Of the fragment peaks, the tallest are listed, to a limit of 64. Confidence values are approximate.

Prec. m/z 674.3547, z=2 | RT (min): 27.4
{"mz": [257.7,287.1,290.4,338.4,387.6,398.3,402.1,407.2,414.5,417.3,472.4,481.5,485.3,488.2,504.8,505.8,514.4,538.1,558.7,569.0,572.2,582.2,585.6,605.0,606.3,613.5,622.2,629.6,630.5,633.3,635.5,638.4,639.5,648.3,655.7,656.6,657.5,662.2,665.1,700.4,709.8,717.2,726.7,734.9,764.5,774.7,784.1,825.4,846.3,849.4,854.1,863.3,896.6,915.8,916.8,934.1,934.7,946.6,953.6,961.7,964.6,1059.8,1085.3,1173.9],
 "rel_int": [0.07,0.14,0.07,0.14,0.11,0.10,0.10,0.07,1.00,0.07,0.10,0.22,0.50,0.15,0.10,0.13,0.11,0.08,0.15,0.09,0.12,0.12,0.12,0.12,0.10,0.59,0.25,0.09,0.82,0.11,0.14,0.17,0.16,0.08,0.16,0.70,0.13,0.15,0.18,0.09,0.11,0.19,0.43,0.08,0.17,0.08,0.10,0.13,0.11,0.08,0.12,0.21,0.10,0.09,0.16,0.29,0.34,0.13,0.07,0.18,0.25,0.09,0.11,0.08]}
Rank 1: SYSNAVLQAPAAR
Certainty: 99%
Molecular formula: C58H94N18O19 | Mass error: +0.4 ppm | Residues whose order the peaks leave open: S1-S3, P10-A12
Fragment matches:
338.4	b3
414.5	y4
485.3	y5
613.5	y6
622.2	b6 or y12-H2O(2+)
726.7	y7
825.4	y8
896.6	y9
934.7	b9
1173.9	b12

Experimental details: This one is from Verticillium longisporum. Digest: trypsin. Instrument: LTQ Orbitrap Velos, CID. Low-resolution MS/MS; allow 0.5 m/z on fragment masses.